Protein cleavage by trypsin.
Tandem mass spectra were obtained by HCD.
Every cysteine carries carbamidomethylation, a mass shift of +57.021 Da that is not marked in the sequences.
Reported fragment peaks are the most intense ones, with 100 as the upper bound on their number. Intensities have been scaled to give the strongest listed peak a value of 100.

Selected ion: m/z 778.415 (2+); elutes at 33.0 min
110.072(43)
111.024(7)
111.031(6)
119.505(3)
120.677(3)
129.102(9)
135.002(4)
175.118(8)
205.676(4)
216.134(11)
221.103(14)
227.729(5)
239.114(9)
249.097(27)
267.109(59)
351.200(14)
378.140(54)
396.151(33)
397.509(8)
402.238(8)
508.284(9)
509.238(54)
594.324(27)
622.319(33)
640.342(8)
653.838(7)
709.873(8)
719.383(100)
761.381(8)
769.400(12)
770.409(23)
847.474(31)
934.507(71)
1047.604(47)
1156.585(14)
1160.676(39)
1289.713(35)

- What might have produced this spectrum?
  HEELLSKPNGIYR
P(correct): 99%

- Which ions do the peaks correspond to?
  [(110.07, "imm(H)"), (175.12, "y1"), (216.13, "internal-SK"), (239.11, "a2"), (249.10, "b2-H2O"), (267.11, "b2"), (378.14, "b3-H2O"), (396.15, "b3"), (508.28, "y4"), (509.24, "b4"), (594.32, "a5"), (622.32, "b5"), (709.87, "y12 2+"), (719.38, "y6"), (769.40, "precursor-H2O 2+"), (847.47, "y7"), (934.51, "b8"), (1047.60, "y9"), (1160.68, "y10"), (1289.71, "y11")]